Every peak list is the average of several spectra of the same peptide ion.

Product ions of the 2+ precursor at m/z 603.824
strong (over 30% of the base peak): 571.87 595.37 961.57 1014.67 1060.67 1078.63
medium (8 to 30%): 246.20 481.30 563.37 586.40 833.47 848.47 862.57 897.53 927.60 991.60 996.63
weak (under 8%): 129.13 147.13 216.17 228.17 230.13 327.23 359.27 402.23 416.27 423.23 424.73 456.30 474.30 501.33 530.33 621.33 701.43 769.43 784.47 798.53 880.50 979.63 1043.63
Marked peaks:
ion	m/z
y1 +K	147.13
y2 +V	246.20
y3 +L	359.27
y5 +LN	586.40
y7 +EM[Oxidation]	862.57
y8 +E	991.60
y9 +S	1078.63
b2 +KS	216.17
b4 +EE	474.30
b5 +M[Oxidation]	621.33
b7 +LN	848.47
b7++	424.73
b8 +L	961.57
b8++	481.30
b9 +V	1060.67
y1-H2O	129.13
y2-H2O	228.17
b3-H2O	327.23
b4-H2O	456.30
b9-NH3	1043.63
What it could be:
1. KSEEM[Oxidation]LNLVK (prob. 0.99)
PTMs: oxidation on M5; Formula: C51H91N13O18S; Backbone bonds with an ion: 8 of 9; Stretches of unproven order: L6-N7

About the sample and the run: The sample derives from Rattus norvegicus. Method used for fragmentation: CID. The fragment scans are low resolution (about ±0.5 m/z).